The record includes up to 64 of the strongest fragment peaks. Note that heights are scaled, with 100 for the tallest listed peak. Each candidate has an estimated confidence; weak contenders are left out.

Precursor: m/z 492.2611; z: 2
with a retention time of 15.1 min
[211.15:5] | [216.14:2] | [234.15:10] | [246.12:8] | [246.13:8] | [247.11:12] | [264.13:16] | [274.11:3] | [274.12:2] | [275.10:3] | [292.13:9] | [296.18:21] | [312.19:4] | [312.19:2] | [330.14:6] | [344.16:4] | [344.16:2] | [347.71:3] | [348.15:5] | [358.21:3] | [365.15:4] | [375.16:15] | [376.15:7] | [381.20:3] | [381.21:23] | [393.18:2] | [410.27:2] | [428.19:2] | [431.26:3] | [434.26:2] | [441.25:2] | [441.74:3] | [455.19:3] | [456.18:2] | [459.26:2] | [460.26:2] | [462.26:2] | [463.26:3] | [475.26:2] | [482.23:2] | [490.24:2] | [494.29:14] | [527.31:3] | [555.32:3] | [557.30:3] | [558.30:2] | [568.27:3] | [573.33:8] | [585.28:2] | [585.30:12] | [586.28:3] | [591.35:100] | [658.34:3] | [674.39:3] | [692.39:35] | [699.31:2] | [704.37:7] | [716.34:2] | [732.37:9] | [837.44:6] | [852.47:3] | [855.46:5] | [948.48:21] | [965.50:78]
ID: QYTPLFSK
Probability correct: 99%
Elemental formula: C47H70N10O13
Calculated mass: 982.5124 Da
Matched intensity: 58%
Species: Akkermansia muciniphila
Stretches of unproven order: S7-K8
Fragment matches:
[211.15:5] int(PL) | [216.14:2] y2-H2O | [234.15:10] y2 | [246.12:8] unknown | [246.13:8] unknown | [247.11:12] unknown | [264.13:16] a2 | [274.11:3] unknown | [274.12:2] b2-H2O | [275.10:3] b2-NH3 | [292.13:9] b2 | [296.18:21] y5++ | [312.19:4] unknown | [312.19:2] int(TPL) | [330.14:6] unknown | [344.16:4] unknown | [344.16:2] unknown | [347.71:3] unknown | [348.15:5] unknown | [358.21:3] int(PLF) | [365.15:4] unknown | [375.16:15] b3-H2O | [376.15:7] b3-NH3 | [381.20:3] unknown | [381.21:23] y3 | [393.18:2] b3 | [410.27:2] unknown | [428.19:2] unknown | [431.26:3] unknown | [434.26:2] unknown | [441.25:2] unknown | [441.74:3] unknown | [455.19:3] unknown | [456.18:2] unknown | [459.26:2] int(TPLF) | [460.26:2] unknown | [462.26:2] unknown | [463.26:3] unknown | [475.26:2] unknown | [482.23:2] unknown | [490.24:2] unknown | [494.29:14] y4 | [527.31:3] unknown | [555.32:3] unknown | [557.30:3] unknown | [558.30:2] unknown | [568.27:3] unknown | [573.33:8] y5-H2O | [585.28:2] unknown | [585.30:12] b5-H2O | [586.28:3] b5-NH3 | [591.35:100] y5 | [658.34:3] unknown | [674.39:3] y6-H2O | [692.39:35] y6 | [699.31:2] unknown | [704.37:7] unknown | [716.34:2] unknown | [732.37:9] b6-H2O | [837.44:6] y7-H2O | [852.47:3] unknown | [855.46:5] y7 | [948.48:21] unknown | [965.50:78] unknown

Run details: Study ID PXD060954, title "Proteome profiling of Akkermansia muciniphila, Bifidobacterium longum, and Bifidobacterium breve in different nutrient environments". The analysed material came from Akkermansia muciniphila ATCC BAA-835. Sample details: strain: ATCC BAA-835; treatment: monoculture; medium: BHI base medium; material: cell pellet; time: 24 h. Digestion protease: trypsin. The instrument in this experiment was timsTOF Pro.